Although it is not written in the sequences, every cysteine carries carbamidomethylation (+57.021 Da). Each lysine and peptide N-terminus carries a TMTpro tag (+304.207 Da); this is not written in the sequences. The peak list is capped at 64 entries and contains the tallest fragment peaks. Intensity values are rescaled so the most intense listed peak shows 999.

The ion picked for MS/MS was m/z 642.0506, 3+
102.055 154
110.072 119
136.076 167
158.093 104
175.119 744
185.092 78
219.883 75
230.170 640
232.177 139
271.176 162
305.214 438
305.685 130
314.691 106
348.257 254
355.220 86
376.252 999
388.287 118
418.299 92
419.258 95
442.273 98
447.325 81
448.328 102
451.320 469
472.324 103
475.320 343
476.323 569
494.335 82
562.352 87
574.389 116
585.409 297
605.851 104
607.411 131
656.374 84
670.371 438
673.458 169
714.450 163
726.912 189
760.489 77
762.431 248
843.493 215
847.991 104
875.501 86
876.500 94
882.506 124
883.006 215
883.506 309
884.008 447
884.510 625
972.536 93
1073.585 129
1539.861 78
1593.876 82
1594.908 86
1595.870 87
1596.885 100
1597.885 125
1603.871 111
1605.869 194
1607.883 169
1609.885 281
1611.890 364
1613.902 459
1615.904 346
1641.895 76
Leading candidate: NKTEEEIALLR (prob. 99%)
Formula: C72[13C]14H148N18[15N]4O26; Theoretical neutral mass: 1923.1286 Da; Mass error: +0.7 ppm; Bond coverage: 9 of 10; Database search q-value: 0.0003; Precursor neutral mass: 1923.130 Da
Ion assignments:
102.055 154 immonium E
110.072 119 ?
136.076 167 ?
158.093 104 y1-NH3
175.119 744 y1
185.092 78 ?
219.883 75 ?
230.170 640 ?
232.177 139 ?
271.176 162 y2-NH3
305.214 438 intact tag
305.685 130 ?
314.691 106 ?
348.257 254 ?
355.220 86 ?
376.252 999 ?
388.287 118 ?
418.299 92 ?
419.258 95 b1
442.273 98 ?
447.325 81 ?
448.328 102 ?
451.320 469 ?
472.324 103 y4
475.320 343 ?
476.323 569 ?
494.335 82 ?
562.352 87 ?
574.389 116 ?
585.409 297 y5
605.851 104 b5++
607.411 131 ?
656.374 84 ?
670.371 438 b6++
673.458 169 ?
714.450 163 y6
726.912 189 b7++
760.489 77 ?
762.431 248 b8++
843.493 215 y7
847.991 104 ?
875.501 86 ?
876.500 94 ?
882.506 124 ?
883.006 215 ?
883.506 309 ?
884.008 447 ?
884.510 625 ?
972.536 93 y8
1073.585 129 y9
1539.861 78 ?
1593.876 82 ?
1594.908 86 ?
1595.870 87 ?
1596.885 100 ?
1597.885 125 ?
1603.871 111 ?
1605.869 194 ?
1607.883 169 ?
1609.885 281 ?
1611.890 364 ?
1613.902 459 ?
1615.904 346 ?
1641.895 76 ?

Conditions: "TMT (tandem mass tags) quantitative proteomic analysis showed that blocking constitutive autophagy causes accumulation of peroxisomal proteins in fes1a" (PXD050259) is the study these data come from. The sample under study is from Arabidopsis thaliana. Sample conditions: material: seedlings; medium: MS solid medium. Proteins were digested with trypsin. Setup: Q Exactive HF, HCD.